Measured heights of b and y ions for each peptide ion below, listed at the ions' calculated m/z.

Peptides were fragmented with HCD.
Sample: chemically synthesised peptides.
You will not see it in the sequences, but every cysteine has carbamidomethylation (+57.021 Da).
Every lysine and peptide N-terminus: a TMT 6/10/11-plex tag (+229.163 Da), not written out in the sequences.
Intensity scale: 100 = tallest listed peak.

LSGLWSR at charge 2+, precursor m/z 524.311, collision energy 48
487.308 = 100 "b3+"
175.119 = 87 "y1+"
600.392 = 51 "b4+"
343.254 = 28 "b1+"
430.286 = 27 "b2+"
705.368 = 18 "y6+"
262.151 = 17 "y2+"
448.230 = 8 "y3+"
618.336 = 7 "y5+"
786.471 = 4 "b5+"
561.314 = 2 "y4+"

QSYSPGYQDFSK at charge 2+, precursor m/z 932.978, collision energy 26
695.356 = 100 "b4+"
610.376 = 85 "y3+"
1170.599 = 75 "y8+"
358.229 = 50 "b1+"
1255.579 = 47 "b9+"
608.324 = 46 "b3+"
1257.631 = 36 "y9+"
445.261 = 25 "b2+"
1507.727 = 24 "y11+"
376.276 = 21 "y1+"
463.308 = 18 "y2+"
853.462 = 16 "y5+"
725.403 = 15 "y4+"
1012.494 = 12 "b7+"
1420.695 = 10 "y10+"
1140.552 = 9 "b8+"
1073.547 = 8 "y7+"
585.803 = 7 "y8++"
849.430 = 6 "b6+"
1402.648 = 6 "b10+"
629.319 = 3 "y9++"
754.367 = 2 "y11++"

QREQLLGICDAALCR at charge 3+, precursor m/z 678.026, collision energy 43
175.119 = 100 "y1+"
590.308 = 82 "y5+"
527.814 = 47 "b7++"
721.885 = 41 "b10++"
386.219 = 38 "b4++"
643.372 = 38 "b3+"
499.303 = 37 "b6++"
358.229 = 33 "b1+"
322.190 = 27 "b3++"
257.669 = 26 "b2++"
335.150 = 25 "y2+"
442.761 = 24 "b5++"
1054.621 = 23 "b7+"
865.365 = 21 "y7+"
1035.471 = 20 "y9+"
519.271 = 18 "y4+"
705.335 = 17 "y6+"
771.431 = 16 "b4+"
448.234 = 13 "y3+"
584.356 = 11 "b8++"
884.515 = 10 "b5+"
997.599 = 10 "b6+"
514.330 = 9 "b2+"
664.371 = 9 "b9++"
1148.555 = 5 "y10+"
757.403 = 4 "b11++"

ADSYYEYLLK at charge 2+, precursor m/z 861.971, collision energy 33
416.234 = 100 "b2+"
376.276 = 99 "y1+"
958.436 = 86 "b6+"
1121.499 = 70 "b7+"
489.360 = 67 "y2+"
1234.583 = 64 "b8+"
666.330 = 53 "b4+"
765.507 = 50 "y4+"
1307.708 = 47 "y8+"
602.444 = 40 "y3+"
829.393 = 38 "b5+"
1057.613 = 37 "y6+"
503.266 = 36 "b3+"
1347.667 = 31 "b9+"
894.550 = 29 "y5+"
301.207 = 28 "b1+"
1422.735 = 17 "y9+"
1220.676 = 12 "y7+"

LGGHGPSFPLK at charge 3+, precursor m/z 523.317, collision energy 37
586.413 = 100 "y3+"
376.276 = 40 "y1+"
326.192 = 37 "b5++"
651.378 = 29 "b5+"
594.356 = 27 "b4+"
489.360 = 26 "y2+"
297.682 = 25 "b4++"
457.297 = 23 "b3+"
418.235 = 18 "b7++"
293.710 = 16 "y3++"
733.481 = 11 "y4+"
820.513 = 9 "y5+"
343.254 = 7 "b1+"
374.719 = 7 "b6++"
367.244 = 3 "y4++"
400.276 = 3 "b2+"
917.566 = 3 "y6+"
974.587 = 3 "y7+"
491.769 = 2 "b8++"
835.462 = 2 "b7+"
982.531 = 2 "b8+"

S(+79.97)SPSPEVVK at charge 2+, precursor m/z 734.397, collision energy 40
376.276 = 100 "y1+"
475.344 = 62 "y2+"
800.508 = 62 "y5+"
984.593 = 40 "y7+"
574.413 = 39 "y3+"
397.169 = 37 "b1+"
887.540 = 16 "y6+"
1071.625 = 14 "y8+"
400.758 = 9 "y5++"
703.455 = 8 "y4+"
484.201 = 5 "b2+"
668.285 = 3 "b4+"
894.381 = 3 "b6+"
492.800 = 2 "y7++"

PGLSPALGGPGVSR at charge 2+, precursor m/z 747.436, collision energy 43
384.244 = 100 "b2+"
175.119 = 79 "y1+"
584.361 = 76 "b4+"
497.328 = 69 "b3+"
752.450 = 49 "b6+"
910.510 = 45 "y10+"
515.294 = 28 "y5+"
979.577 = 27 "b9+"
629.337 = 26 "y7+"
997.543 = 21 "y11+"
572.315 = 20 "y6+"
742.421 = 14 "y8+"
262.151 = 13 "y2+"
922.556 = 13 "b8+"
865.534 = 11 "b7+"
1110.627 = 8 "y12+"
1167.648 = 8 "y13+"
327.223 = 7 "b1+"
681.413 = 6 "b5+"
813.458 = 6 "y9+"
499.275 = 5 "y11++"
1133.652 = 5 "b11+"
361.219 = 4 "y3+"

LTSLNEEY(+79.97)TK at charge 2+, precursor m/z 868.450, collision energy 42
343.254 = 100 "b1+"
376.276 = 63 "y1+"
531.334 = 52 "b3+"
444.302 = 50 "b2+"
477.323 = 33 "y2+"
758.461 = 21 "b5+"
644.418 = 19 "b4+"
887.504 = 14 "b6+"
1016.546 = 13 "b7+"
720.353 = 11 "y3+"
1092.481 = 5 "y6+"
849.396 = 4 "y4+"
1205.565 = 2 "y7+"
1259.576 = 2 "b8+"
1292.597 = 2 "y8+"
1393.645 = 2 "y9+"